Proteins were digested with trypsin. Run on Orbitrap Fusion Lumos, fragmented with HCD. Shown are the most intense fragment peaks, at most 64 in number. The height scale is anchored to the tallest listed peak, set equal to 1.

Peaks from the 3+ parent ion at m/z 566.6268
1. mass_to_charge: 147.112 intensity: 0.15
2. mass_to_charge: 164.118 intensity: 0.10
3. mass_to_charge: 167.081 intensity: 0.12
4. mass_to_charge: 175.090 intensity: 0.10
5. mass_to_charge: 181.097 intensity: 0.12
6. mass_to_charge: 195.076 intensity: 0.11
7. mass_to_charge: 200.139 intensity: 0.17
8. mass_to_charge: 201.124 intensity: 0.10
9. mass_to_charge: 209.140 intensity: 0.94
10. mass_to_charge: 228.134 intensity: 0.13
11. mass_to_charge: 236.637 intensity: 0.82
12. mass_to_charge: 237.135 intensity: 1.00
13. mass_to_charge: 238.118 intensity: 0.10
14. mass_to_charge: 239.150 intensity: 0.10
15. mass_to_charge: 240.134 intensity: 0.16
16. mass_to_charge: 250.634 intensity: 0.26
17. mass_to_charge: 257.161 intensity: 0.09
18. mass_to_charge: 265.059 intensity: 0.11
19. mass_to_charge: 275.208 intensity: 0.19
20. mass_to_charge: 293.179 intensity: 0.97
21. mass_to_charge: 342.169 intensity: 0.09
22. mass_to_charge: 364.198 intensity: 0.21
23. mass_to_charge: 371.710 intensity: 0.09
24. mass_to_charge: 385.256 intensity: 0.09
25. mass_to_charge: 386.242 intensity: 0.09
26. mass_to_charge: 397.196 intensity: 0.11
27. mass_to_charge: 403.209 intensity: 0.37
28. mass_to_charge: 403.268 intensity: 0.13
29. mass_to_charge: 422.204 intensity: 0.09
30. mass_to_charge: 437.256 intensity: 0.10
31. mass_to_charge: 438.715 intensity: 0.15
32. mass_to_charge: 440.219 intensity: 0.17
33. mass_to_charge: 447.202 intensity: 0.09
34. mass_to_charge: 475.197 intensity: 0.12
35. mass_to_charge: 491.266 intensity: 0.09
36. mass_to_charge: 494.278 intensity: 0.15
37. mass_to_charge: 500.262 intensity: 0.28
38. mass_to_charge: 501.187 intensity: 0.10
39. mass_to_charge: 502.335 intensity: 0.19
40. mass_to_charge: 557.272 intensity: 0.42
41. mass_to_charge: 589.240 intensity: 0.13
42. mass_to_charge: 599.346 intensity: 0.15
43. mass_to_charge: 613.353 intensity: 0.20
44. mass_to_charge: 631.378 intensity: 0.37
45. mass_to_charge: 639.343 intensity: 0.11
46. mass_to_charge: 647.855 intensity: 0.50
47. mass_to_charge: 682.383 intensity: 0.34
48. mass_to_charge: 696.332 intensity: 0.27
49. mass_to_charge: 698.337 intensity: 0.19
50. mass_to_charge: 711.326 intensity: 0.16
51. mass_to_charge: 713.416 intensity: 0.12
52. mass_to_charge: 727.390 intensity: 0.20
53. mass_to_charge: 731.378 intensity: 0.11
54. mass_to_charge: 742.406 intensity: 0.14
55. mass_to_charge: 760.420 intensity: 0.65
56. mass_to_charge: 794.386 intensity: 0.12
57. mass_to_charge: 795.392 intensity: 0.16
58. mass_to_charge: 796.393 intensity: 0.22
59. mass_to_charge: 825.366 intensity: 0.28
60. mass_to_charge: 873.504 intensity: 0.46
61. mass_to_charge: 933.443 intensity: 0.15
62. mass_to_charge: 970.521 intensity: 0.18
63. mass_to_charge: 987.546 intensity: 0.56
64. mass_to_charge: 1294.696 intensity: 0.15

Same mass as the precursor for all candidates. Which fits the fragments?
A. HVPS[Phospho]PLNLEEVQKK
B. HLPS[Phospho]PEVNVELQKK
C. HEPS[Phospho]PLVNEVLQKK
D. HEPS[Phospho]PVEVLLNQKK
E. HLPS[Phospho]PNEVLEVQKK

(A)

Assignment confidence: 99%
Peaks accounted for: 147.112 [y1], 200.139 [internal LN-CO], 209.140 [a2], 228.134 [internal LN], 237.135 [b2], 250.634 [b5-H3PO4^2], 257.161 [internal QK], 265.059 [internal PS[Phospho]], 275.208 [y2], 364.198 [b7-H3PO4^2], 371.710 [y6-H2O^2], 385.256 [y3-H2O], 386.242 [y3-NH3], 403.209 [b4-H3PO4], 403.268 [y3], 437.256 [y7^2], 475.197 [internal PS[Phospho]PL], 494.278 [y8^2], 500.262 [b5-H3PO4], 501.187 [b4], 502.335 [y4], 589.240 [internal PS[Phospho]PLN], 599.346 [y10^2], 613.353 [b6-H3PO4], 631.378 [y5], 682.383 [y12-H3PO4^2], 711.326 [b6], 727.390 [b7-H3PO4], 731.378 [y12^2], 742.406 [y6-H2O], 760.420 [y6], 825.366 [b7], 873.504 [y7], 970.521 [y8-NH3], 987.546 [y8]